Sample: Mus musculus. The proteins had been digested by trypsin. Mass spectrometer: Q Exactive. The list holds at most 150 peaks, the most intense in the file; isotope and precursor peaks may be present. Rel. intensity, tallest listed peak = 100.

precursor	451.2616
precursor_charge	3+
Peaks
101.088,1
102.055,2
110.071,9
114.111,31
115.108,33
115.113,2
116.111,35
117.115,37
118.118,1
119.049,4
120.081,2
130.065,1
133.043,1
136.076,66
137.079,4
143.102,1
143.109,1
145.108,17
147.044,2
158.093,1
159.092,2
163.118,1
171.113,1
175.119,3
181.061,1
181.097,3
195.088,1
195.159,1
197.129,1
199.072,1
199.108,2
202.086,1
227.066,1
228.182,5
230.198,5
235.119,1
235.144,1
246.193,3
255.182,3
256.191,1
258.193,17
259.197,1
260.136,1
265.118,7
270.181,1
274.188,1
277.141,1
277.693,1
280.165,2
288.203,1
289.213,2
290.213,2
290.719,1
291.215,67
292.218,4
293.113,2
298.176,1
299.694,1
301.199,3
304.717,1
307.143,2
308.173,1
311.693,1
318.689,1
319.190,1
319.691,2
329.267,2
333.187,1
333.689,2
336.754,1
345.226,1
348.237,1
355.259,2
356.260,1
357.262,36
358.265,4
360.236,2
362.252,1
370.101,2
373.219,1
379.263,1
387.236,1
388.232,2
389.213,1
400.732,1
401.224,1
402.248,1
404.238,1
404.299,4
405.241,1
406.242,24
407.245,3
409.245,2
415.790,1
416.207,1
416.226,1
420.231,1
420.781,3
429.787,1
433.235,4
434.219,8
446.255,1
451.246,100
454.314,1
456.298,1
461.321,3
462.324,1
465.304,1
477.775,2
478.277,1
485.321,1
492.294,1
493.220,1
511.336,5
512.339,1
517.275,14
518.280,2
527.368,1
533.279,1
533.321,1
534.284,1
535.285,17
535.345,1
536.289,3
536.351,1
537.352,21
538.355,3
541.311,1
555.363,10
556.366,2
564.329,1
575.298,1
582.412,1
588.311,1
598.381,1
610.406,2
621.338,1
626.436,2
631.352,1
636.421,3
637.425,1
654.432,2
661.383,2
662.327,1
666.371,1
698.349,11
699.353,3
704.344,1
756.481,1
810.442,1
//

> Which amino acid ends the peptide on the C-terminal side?
Lysine, i.e. K.

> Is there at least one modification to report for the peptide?
The answer is yes: an iTRAQ 4-plex tag on the N-terminus and an iTRAQ 4-plex tag on K9.

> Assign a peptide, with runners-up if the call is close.
[+144.1021]-IVPTVYEDK[+144.1021] (99%)

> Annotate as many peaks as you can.
mz,ion
291.215,y1
136.076,imm Y
117.115,tag reporter
357.262,b2
116.111,tag reporter
115.108,tag reporter
114.111,tag reporter
406.242,y2
537.352,b4-H2O
145.108,whole tag
535.285,y3
258.193,b1
517.275,y3-H2O
698.349,y4
555.363,b4
265.118,int. YE-CO
230.198,a1
292.218,y1 isotope
137.079,imm Y isotope
358.265,b2 isotope
538.355,b4-H2O isotope
636.421,b5-H2O
536.289,y3 isotope
407.245,y2 isotope
699.353,y4 isotope
181.097,int. PT-H2O
329.267,a2
102.055,imm E
280.165,int. VPT-H2O
518.280,y3-H2O isotope
556.366,b4 isotope
293.113,int. YE
199.108,int. PT
654.432,b5
626.436,a5
115.113,tag reporter
388.232,y2-H2O
171.113,int. PT-CO
527.368,a4
298.176,int. VPT
454.314,b3
259.197,b1 isotope
274.188,y1-NH3
389.213,y2-NH3
197.129,int. VP
118.118,tag reporter isotope
637.425,b5-H2O isotope

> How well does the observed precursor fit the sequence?
The expected m/z is 451.2619, making the error -0.7 ppm.